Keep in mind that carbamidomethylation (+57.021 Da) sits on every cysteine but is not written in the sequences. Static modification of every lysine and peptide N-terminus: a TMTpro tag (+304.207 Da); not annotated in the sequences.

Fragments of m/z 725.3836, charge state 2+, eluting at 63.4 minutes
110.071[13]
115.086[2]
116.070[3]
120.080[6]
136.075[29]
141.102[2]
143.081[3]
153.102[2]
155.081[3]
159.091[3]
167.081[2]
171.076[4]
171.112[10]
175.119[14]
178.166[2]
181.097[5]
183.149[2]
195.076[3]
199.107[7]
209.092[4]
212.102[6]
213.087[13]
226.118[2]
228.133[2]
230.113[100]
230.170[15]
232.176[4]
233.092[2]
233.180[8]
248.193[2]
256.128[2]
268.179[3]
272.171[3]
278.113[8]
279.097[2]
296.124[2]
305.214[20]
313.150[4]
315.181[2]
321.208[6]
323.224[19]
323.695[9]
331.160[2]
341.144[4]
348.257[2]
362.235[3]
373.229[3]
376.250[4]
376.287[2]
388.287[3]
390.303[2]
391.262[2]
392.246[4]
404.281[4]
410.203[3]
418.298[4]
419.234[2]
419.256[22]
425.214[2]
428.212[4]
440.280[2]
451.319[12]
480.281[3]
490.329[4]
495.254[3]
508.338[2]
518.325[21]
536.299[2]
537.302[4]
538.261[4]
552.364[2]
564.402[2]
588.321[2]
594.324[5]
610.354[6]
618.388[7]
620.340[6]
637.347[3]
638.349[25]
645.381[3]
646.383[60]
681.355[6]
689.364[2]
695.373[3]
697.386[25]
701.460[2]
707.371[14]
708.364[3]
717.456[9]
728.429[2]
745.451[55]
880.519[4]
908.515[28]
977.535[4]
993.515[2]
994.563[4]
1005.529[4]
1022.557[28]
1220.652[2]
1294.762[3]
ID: NVQVYNPTPN - 0.99
Modifications: only the fixed ones; Chemical formula: C58[13C]7H101N15[15N]2O20; Mass error: -4.0 ppm; Cleavages seen: 8 of 9; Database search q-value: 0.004; Protein: Collagen alpha-1(XII) chain (COL12A1, Q99715); Protein positions: 1939-1948; Neutral mass: 1448.753 Da; Termini: one end was not made by the enzyme
Matched peaks:
| m/z | ion |
|---|---|
| 136.075 | Y immonium |
| 171.112 | int. PT-CO |
| 181.097 | int. PT-H2O |
| 199.107 | int. PT |
| 212.102 | y2-H2O |
| 213.087 | y2-NH3 |
| 228.133 | int. VQ |
| 230.113 | y2 |
| 278.113 | int. YN |
| 305.214 | cleaved tag |
| 313.150 | y3-H2O |
| 331.160 | y3 |
| 391.262 | a1 |
| 410.203 | y4-H2O |
| 419.256 | b1 |
| 428.212 | y4 |
| 490.329 | a2 |
| 518.325 | b2 |
| 618.388 | a3 |
| 646.383 | b3 |
| 717.456 | a4 |
| 728.429 | b4-NH3 |
| 745.451 | b4 |
| 880.519 | a5 |
| 908.515 | b5 |
| 994.563 | a6 |
| 1005.529 | b6-NH3 |
| 1022.557 | b6 |
| 1220.652 | b8 |

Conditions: Taxonomy: Homo sapiens. The proteins had been digested by trypsin. Note that the data were acquired on Orbitrap Exploris 480 with HCD fragmentation.